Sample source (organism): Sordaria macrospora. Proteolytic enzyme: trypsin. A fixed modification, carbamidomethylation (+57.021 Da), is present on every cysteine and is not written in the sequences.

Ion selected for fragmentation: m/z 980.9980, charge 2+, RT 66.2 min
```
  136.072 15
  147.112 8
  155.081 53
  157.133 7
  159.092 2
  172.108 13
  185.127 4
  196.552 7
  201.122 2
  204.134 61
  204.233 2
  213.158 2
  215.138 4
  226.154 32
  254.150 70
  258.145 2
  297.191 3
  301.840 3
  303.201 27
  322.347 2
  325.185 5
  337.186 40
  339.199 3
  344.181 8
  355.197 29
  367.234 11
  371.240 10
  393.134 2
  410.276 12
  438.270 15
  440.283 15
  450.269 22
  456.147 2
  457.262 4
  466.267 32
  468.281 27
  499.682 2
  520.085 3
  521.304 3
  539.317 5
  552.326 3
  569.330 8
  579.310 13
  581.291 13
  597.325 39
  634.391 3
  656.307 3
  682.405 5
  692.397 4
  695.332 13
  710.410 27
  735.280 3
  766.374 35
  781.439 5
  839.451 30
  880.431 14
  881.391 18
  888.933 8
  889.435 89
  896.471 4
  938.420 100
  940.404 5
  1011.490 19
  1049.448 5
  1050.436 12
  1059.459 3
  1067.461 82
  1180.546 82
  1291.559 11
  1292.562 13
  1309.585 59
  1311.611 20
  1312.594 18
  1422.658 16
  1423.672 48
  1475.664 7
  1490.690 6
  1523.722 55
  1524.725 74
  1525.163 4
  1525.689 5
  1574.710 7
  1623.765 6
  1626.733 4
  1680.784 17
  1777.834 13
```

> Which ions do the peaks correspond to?
y1 +K = 147.112, y2 +G = 204.134, y3 +V = 303.201, y4 +Y = 466.267, y5 +D = 581.291, y6 +N = 695.332, y7 +A = 766.374, y8 +D = 881.391, y9 +G = 938.420, y10 +E = 1067.461, y11 +L = 1180.546, y12 +E = 1309.585, y13 +L = 1422.658, y14 +T = 1523.722, y17^2+ +PGV = 888.933, b2 +LA = 185.127, b4 +PG = 339.199, b5 +V = 438.270, b6 +T = 539.317, b8 +LE = 781.439, y10-18 = 1049.448, y10-17 = 1050.436, y12-17 = 1292.562, y17-17^2+ = 880.431, b6-18 = 521.304, b7-18 = 634.391, a2 = 157.133, a5 = 410.276, int(PG) = 155.081, int(VT) = 201.122, int(TL) = 215.138, int(PGV) = 254.150, int(GVT) = 258.145, int(APGV) = 325.185, int(TLE) = 344.181, int(PGVT) = 355.197, int(TLEL) = 457.262, int(PGVTL) = 468.281, int(PGVTLE) = 597.325, y14 M+1 = 1524.725

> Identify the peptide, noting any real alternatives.
1. LAPGVTLELEGDANDYVGK, 0.99

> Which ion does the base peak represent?
The m/z 938.420 peak is y9, meaning the last 9 residues (GDANDYVGK), charge 1+.

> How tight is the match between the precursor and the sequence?
+1.3 ppm, based on a calculated m/z of 980.9967.